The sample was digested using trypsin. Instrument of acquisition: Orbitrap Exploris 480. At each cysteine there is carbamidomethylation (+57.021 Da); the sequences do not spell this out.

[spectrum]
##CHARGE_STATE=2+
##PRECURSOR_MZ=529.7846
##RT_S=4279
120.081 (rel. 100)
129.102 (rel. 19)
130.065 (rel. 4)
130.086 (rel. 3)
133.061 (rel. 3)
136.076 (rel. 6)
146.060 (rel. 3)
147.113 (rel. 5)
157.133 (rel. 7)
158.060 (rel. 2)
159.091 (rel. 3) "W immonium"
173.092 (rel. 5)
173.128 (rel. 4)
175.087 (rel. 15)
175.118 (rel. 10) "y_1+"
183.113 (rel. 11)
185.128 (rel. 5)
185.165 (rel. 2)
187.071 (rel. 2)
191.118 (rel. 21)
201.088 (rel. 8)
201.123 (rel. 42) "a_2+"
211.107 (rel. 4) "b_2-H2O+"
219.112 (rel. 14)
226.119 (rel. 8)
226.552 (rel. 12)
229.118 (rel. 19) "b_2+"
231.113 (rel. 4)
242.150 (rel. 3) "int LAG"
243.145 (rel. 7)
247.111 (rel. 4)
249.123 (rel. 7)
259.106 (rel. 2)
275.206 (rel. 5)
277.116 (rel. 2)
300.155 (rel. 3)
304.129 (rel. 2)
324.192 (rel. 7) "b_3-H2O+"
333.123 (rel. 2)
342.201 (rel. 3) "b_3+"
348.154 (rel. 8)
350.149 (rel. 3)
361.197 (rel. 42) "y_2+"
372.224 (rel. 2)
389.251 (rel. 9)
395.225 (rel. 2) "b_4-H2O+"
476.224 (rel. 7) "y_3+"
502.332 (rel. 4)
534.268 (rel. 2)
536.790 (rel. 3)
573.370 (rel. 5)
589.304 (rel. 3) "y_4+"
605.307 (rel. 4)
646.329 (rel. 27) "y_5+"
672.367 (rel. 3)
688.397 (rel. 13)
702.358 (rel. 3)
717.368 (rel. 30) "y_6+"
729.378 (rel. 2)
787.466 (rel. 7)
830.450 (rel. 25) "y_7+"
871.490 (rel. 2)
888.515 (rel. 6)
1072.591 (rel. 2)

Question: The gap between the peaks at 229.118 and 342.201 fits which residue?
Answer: Between the peaks lies a gap of 113.083, matching leucine or isoleucine (L/I), for which the residue mass is 113.084.

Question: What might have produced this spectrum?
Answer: EVLAGIDWR - near certain

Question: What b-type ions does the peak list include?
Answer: b2 and b3.

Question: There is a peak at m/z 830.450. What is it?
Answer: Assignment for m/z 830.450: y_7+, i.e. the last 7 residues (LAGIDWR), charge 1+.

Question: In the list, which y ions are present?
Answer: y1, y2, y3, y4, y5, y6 and y7.

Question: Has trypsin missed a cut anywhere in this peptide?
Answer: No missed cleavages.